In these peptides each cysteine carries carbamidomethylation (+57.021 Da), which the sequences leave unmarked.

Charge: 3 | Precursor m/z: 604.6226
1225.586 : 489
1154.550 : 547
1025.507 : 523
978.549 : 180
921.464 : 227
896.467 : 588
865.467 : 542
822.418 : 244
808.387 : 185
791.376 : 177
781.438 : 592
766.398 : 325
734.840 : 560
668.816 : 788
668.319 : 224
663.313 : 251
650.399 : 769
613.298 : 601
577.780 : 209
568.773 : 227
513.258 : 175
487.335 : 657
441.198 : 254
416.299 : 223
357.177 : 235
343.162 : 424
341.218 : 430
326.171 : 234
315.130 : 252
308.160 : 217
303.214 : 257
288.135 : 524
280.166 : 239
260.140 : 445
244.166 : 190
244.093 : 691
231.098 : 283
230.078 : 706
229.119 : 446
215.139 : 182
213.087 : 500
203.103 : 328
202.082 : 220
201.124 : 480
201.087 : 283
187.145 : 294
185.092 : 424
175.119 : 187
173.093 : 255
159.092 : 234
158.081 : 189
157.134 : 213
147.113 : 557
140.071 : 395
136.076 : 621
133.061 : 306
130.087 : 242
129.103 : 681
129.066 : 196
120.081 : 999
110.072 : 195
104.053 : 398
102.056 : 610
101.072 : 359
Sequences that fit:
- ETLDQAEEDMYALRK | 99%
Mods: none | Chemical formula: C76H122N20O29S | Calculated monoisotopic mass: 1810.8407 Da | Precursor mass error: +2.9 ppm | Bond coverage: 12 of 14 | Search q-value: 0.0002 | Residues the ladder does not order: E1-T2, D4-Q5
Interpreted peaks:
- imm. Q, 101.072
- a1, 102.056
- imm. M, 104.053
- y1-H2O, 129.103
- y1-NH3, 130.087
- imm. Y, 136.076
- y1, 147.113
- internal AE-CO, 173.093
- internal TL-CO, 187.145
- internal AE, 201.087
- internal LD-CO, 201.124
- a2, 203.103
- b2-H2O, 213.087
- internal TL, 215.139
- internal LD, 229.119
- b2, 231.098
- internal DQ, 244.093
- y2, 303.214
- internal DQA, 315.130
- b3-H2O, 326.171
- internal LDQ, 357.177
- y3, 416.299
- b4-H2O, 441.198
- y4, 487.335
- y8²⁺, 513.258
- y9-H2O²⁺, 568.773
- y9²⁺, 577.780
- y10²⁺, 613.298
- y5, 650.399
- y11-H2O²⁺, 668.319
- y11-NH3²⁺, 668.816
- y12²⁺, 734.840
- y6, 781.438
- y13²⁺, 791.376
- y7, 896.467
- y8, 1025.507
- y9, 1154.550
- y10, 1225.586

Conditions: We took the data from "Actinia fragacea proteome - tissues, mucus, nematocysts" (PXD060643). The analysed material came from Actinia fragacea. The sample: extract: SDT buffer protein extract, trypsin digest. Digestion: trypsin. Instrument: Q Exactive HF; fragmentation: HCD.